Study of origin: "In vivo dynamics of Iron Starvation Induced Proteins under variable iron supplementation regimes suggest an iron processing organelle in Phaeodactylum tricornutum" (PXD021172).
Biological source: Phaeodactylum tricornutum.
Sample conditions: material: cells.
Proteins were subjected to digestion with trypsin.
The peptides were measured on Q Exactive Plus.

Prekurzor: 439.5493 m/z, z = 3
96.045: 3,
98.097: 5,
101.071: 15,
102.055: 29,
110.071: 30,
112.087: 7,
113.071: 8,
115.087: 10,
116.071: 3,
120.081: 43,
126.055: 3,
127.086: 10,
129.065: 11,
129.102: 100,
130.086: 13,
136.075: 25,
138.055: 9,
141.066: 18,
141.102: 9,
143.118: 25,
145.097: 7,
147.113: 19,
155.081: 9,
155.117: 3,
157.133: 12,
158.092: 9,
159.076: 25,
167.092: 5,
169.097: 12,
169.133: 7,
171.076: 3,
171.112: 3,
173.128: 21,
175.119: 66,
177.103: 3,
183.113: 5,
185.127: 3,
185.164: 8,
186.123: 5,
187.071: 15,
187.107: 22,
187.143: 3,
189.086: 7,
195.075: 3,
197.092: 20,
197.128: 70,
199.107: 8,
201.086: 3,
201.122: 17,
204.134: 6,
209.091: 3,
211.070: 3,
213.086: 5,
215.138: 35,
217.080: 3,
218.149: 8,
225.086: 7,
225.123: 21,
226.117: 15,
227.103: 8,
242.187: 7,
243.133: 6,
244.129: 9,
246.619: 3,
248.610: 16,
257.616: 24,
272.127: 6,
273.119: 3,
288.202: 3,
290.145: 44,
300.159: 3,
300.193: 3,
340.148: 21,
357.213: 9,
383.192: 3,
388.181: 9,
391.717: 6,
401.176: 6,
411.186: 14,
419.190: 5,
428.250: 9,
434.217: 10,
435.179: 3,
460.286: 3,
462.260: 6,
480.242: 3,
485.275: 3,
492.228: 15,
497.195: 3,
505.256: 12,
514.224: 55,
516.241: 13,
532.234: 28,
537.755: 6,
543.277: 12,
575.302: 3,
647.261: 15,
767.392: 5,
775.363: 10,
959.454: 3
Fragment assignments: [(175.12, "y1 +R"), (290.15, "y2 +D"), (419.19, "y3 +E"), (532.23, "y4 +P(ox)"), (647.26, "y5 +D"), (775.36, "y6 +K"), (388.18, "y6(2+)"), (480.24, "y8(2+) +AI"), (537.76, "y9(2+) +D"), (243.13, "b2 +EL"), (158.09, "y1-17"), (273.12, "y2-17"), (401.18, "y3-18"), (514.22, "y4-18"), (257.62, "y4-18(2+)"), (225.12, "b2-18"), (340.15, "b3-18"), (411.19, "b4-18"), (767.39, "b7-18"), (102.06, "a1"), (215.14, "a2"), (357.21, "int. IKD"), (428.25, "int. DAIK"), (112.09, "imm(R-17)")]
Peptide call: ELDAIKDP(ox)EDR
Match confidence: likely